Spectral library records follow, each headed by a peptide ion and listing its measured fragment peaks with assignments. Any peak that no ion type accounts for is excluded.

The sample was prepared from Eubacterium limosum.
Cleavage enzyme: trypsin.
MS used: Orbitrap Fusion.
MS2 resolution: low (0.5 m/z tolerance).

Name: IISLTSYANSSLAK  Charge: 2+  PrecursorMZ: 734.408
409.18 14 b_4-H2O
418.24 15 y_4
510.43 16 b_5-H2O
528.34 15 b_5
615.43 20 b_6
616.47 11 b_6 iso1
619.35 34 y_6
620.31 11 y_6 iso1
621.33 18 y_12^2
690.29 66 y_7
725.64 100 prec-H2O^2
760.40 23 b_7-H2O
778.44 19 b_7
849.41 16 b_8
853.45 64 y_8
854.41 14 y_8 iso1
940.40 69 y_9
941.31 31 y_9 iso1
1041.47 76 y_10
1042.51 27 y_10 iso1
1154.58 18 y_11
1241.53 78 y_12
1242.55 52 y_12 iso1
Confidence in the match: confident

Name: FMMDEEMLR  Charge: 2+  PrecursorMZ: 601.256
251.10 25 a_2
279.20 41 b_2
288.15 12 y_2
419.31 10 y_3
420.30 4 y_3 iso1
530.32 4 y_4-H2O
548.31 12 y_4
592.03 66 prec-H2O^2
677.45 20 y_5
678.42 3 y_5 iso1
765.29 8 b_6-H2O
783.37 5 b_6
792.44 30 y_6
896.30 4 b_7-H2O
914.43 10 b_7
915.46 3 b_7 iso1
923.48 100 y_7
924.46 55 y_7 iso1
1054.41 11 y_8
Confidence in the match: confident

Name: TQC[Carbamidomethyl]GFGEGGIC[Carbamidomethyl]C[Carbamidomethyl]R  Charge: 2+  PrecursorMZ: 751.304
495.15 92 y_3
496.10 10 y_3 iso1
594.30 24 b_5
608.24 16 y_4
636.83 100 y_11^2
665.20 18 y_5
722.30 89 y_6
723.26 29 y_6 iso1
742.44 94 prec-H2O^2
762.26 14 b_7-H2O
780.26 14 b_7
851.42 26 y_7
852.28 9 y_7 iso1
908.29 95 y_8
909.29 46 y_8 iso1
1007.39 23 b_10
1055.34 18 y_9
1056.43 14 y_9 iso1
1112.46 59 y_10
1113.42 19 y_10 iso1
1272.41 68 y_11
1273.29 29 y_11 iso1
Confidence in the match: confident